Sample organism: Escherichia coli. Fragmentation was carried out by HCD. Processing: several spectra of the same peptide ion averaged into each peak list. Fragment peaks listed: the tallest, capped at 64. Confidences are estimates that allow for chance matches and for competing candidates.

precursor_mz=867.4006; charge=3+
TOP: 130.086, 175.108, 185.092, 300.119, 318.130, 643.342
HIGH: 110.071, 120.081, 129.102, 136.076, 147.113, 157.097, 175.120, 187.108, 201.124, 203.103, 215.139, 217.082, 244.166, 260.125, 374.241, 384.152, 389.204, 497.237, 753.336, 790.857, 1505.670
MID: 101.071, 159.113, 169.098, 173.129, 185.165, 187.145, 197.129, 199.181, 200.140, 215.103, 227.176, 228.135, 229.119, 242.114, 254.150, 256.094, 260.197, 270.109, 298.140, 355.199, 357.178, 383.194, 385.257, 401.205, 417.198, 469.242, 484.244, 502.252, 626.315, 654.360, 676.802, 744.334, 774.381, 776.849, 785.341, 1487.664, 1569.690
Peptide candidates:
1. TTDVTGTIELPEGVEM[Oxidation]VMPGDNIK plus a potassium ion in place of a proton (+37.956 Da), site not determined - 0.90
Fragment annotation:
y1-H2O 129.102
y1-NH3 130.086
y1 147.113
GV internal 157.097
VT-CO internal 173.129
a2 175.108
b2-H2O 185.092
DV-CO internal 187.108
TI-CO internal 187.145
TI-H2O internal 197.129
NI-CO internal 200.140
VT internal 201.124
b2 203.103
DV internal 215.103
TI internal 215.139
TD internal 217.082
NI internal 228.135
VE internal 229.119
TGT-H2O internal 242.114
TGT internal 260.125
y2 260.197
PGD internal 270.109
b3-H2O 300.119
b3 318.130
y3 374.241
PGDN internal 384.152
a4 389.204
GTIE internal 401.205
b4 417.198
PGDNI internal 497.237
y6-NH3 626.315
y6 643.342
y14-CH4SO++ 753.336
y7 774.381
y14++ 785.341
y14-CH4SO 1505.670